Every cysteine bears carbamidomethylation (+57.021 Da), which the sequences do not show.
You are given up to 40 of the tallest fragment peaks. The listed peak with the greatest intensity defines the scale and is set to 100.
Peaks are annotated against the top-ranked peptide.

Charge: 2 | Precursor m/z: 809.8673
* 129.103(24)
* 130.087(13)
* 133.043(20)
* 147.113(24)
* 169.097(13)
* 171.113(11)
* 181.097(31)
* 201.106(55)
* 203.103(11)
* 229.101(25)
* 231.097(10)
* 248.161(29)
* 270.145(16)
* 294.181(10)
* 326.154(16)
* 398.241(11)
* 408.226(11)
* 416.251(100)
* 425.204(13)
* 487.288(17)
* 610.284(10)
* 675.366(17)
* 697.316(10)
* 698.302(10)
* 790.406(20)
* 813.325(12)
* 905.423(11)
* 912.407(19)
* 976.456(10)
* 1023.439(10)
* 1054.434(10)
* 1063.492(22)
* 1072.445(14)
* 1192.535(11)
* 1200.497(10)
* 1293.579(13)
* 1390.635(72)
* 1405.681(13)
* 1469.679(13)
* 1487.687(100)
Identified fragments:
mz,ion
147.11,y1+
248.16,y2+
416.25,y4+
487.29,y5+
675.37,y7+
905.42,y9+
976.46,y10+
1063.49,y11+
1192.54,y12+
1293.58,y13+
1390.64,y14+
1487.69,y15+
229.10,b2+
326.15,b3+
129.10,y1-H2O+
130.09,y1-NH3+
398.24,y4-H2O+
1469.68,y15-H2O+
201.11,a2+
169.10,internal AP
203.10,internal TE-CO
231.10,internal TE
270.15,internal TAP
425.20,internal PPTE
Interpretation: MPPTESADDSTAPATK - 0.99
PTMs: none | Chemical formula: C66H107N17O28S | Monoisotopic mass: 1617.7192 Da | Precursor error: +0.5 ppm | Explained intensity: 74% | From protein: Uncharacterized protein LOC126910637 (LOC126910637, A0A9R0ETR6) | Species: Spodoptera frugiperda

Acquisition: The study's record names Spodoptera frugiperda and Trichoplusia ni. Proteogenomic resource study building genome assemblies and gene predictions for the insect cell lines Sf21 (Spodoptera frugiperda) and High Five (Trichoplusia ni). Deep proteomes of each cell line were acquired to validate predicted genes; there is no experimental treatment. Sample details: strain: Sf21; material: cells; extract: tryptic peptides, high pH reversed-phase prefractionated; method: MaxQuant Andromeda peak list, HCD FTMS. Digestion protease: trypsin. Peaks come from MaxQuant's processed lists, in which most multiply charged fragments are given as 1+.